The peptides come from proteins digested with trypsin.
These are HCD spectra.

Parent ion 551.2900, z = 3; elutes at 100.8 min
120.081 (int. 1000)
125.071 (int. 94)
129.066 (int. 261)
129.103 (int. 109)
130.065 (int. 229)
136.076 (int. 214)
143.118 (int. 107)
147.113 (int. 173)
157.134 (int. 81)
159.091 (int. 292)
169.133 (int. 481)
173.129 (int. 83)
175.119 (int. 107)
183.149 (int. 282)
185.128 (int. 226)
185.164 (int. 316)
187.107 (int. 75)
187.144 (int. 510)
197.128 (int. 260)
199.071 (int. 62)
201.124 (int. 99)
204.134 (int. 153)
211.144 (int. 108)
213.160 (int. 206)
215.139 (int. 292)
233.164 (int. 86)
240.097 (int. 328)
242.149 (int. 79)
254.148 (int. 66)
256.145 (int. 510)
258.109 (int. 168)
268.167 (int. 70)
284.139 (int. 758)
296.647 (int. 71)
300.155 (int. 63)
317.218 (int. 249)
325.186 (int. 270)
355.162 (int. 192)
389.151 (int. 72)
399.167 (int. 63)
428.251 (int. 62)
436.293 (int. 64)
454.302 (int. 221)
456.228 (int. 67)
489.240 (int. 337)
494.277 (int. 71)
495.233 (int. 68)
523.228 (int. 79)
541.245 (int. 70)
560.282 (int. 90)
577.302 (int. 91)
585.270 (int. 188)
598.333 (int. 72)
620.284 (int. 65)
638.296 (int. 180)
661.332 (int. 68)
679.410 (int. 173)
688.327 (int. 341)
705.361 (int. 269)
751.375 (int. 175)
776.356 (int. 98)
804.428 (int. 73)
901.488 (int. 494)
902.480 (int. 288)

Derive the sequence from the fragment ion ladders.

The precursor appears at m/z 551.2900 with charge 3+; its neutral mass is 1650.848 Da.

y-ion ladder, read starting at the C-terminus, from H2O plus a proton (19.018):
y1 147.113: +128.095 = K
y2 204.134: +57.021 = G
y3 317.218: +113.084 = L/I
y5 577.302: +260.084 = a gap (could be E + M, in either order)
y6 705.361: +128.059 = Q
y7 804.428: +99.067 = V
y8 901.488: +97.060 = P
MH+ minus the last y ion: 750.37 = an open gap

b ladder from the N-terminus, baseline proton = 1.007:
b2 258.109: +257.102 = a gap (could be A + W, or C(+57.02) + P, or E + Q, in either order)
b3 355.162: +97.053 = P
b4 541.245: +186.083 = W
b5 638.296: +97.051 = P
b6 751.375: +113.079 = L/I

Together the steps give {257.102}PWPLPVQ{260.084}LGK, with each open stretch written as its mass. Each L may be isoleucine.

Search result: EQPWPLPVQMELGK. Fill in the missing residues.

EQ accounts for the 257.102 gap (calc. 257.101).
ME accounts for the 260.084 gap (calc. 260.083).
The peptide's calculated mass is 1650.844 Da.

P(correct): 99%
Marked peaks: 129.103 y(1)-H2O | 147.113 y(1) | 159.091 W immonium | 187.107 y(2)-NH3 | 204.134 y(2) | 240.097 b(2)-H2O | 258.109 b(2) | 300.155 int. ELG | 317.218 y(3) | 325.186 int. PVQ | 355.162 b(3) | 389.151 int. QME | 428.251 y(4)-H2O | 456.228 int. PVQM | 494.277 int. PWPL | 523.228 b(4)-H2O | 541.245 b(4) | 560.282 y(5)-NH3 | 577.302 y(5) | 585.270 int. PVQME | 620.284 b(5)-H2O | 638.296 b(5) | 688.327 y(6)-NH3 | 705.361 y(6) | 751.375 b(6) | 804.428 y(7) | 901.488 y(8)